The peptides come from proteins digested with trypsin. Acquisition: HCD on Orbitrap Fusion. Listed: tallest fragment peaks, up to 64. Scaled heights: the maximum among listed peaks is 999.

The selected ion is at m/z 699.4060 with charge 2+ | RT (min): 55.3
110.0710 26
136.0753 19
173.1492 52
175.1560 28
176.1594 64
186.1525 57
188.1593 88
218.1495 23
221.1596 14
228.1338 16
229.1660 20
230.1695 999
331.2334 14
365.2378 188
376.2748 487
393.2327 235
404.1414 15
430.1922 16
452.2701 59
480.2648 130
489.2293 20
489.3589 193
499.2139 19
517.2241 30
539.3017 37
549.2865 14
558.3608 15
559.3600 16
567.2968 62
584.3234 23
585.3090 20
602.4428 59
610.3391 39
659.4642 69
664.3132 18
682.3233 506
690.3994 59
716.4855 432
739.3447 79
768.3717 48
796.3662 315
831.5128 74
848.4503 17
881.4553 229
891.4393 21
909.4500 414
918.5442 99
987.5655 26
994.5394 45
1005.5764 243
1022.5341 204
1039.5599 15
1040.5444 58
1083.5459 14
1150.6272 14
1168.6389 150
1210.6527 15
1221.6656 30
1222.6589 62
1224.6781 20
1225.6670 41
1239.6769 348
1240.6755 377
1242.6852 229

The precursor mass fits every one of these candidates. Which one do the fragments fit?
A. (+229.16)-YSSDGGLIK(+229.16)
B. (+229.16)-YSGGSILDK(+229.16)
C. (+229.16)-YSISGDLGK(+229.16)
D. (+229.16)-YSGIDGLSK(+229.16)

Chosen: A ((+229.16)-YSSDGGLIK(+229.16)).

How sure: 99%
Peak identities: {"Imm-Y": 136.0753, "internal GGL": 228.1338, "whole tag": 230.1695, "a1": 365.2378, "y1": 376.2748, "b1": 393.2327, "a2": 452.2701, "b2": 480.2648, "y2": 489.3589, "a3": 539.3017, "b3-18": 549.2865, "b3": 567.2968, "y3": 602.4428, "y4": 659.4642, "b4-18": 664.3132, "b4": 682.3233, "prec-18^2": 690.3994, "y5": 716.4855, "b5": 739.3447, "a6": 768.3717, "b6": 796.3662, "y6": 831.5128, "a7": 881.4553, "b7-18": 891.4393, "b7": 909.4500, "y7": 918.5442, "y8-18": 987.5655, "a8": 994.5394, "y8": 1005.5764, "b8": 1022.5341}